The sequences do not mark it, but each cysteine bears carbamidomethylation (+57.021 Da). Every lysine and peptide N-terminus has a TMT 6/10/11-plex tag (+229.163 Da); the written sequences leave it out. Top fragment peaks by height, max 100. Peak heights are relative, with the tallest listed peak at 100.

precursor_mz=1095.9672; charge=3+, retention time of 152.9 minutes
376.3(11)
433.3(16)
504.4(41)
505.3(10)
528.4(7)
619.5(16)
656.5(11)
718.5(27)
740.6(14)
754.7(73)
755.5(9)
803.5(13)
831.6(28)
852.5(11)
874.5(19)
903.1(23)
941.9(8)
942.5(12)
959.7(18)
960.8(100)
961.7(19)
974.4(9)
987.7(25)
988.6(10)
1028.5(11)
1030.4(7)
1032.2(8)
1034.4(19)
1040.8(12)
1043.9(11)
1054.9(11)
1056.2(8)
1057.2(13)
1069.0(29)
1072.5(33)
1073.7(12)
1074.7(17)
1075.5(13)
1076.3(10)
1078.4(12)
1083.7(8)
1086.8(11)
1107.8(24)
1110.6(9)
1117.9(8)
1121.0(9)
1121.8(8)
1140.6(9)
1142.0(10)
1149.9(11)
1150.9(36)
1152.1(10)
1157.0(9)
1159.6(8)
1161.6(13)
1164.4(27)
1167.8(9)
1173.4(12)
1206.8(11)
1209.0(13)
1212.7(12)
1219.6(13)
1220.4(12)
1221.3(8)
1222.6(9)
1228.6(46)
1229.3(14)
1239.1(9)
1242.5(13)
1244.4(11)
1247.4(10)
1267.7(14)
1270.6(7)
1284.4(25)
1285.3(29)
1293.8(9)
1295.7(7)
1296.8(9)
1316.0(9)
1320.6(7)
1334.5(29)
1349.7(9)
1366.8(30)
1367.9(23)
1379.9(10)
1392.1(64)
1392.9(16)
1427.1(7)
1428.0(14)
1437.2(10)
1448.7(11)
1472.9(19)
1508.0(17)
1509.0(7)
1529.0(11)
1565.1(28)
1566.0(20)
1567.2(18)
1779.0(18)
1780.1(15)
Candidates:
1. LANQFAIYKPVTDFFLQLVDAGK: almost certain
Chemical formula: C148[13C]12H248N31[15N]3O39
Mass error: +0.5 ppm
Bond coverage: 20 of 22
Precursor neutral mass: 3284.880 Da
Stretches of unproven order: L1-A2, P10-V11
Peak assignments:
y1 376.3
y2 433.3
y3 504.4
y3 13C 505.3
b3 528.4
y4 619.5
b4 656.5
y5 718.5
b9^2 754.7
b5 803.5
y6 831.6
b11^2 852.5
b6 874.5
b12^2 903.1
y7 959.7
b13^2 960.8
b7 987.7
b7 13C 988.6
b14^2 1034.4
y15^2 1069.0
y8 1072.5
y8 13C 1073.7
b15^2 1107.8
b16^2 1164.4
y17^2 1206.8
b17^2 1228.6
y18^2 1242.5
y19^2 1316.0
b19^2 1334.5
y10 1366.8
y10 13C 1367.9
y20^2 1379.9
b20^2 1392.1
y21^2 1437.2
b9 1508.0
b9 13C 1509.0
y14 1779.0
y14 13C 1780.1

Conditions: Sample: Homo sapiens. Protein digestion was performed with trypsin. Precursors were fragmented using CID; instrument: Orbitrap Fusion. Low-resolution MS/MS; allow 0.5 m/z on fragment masses.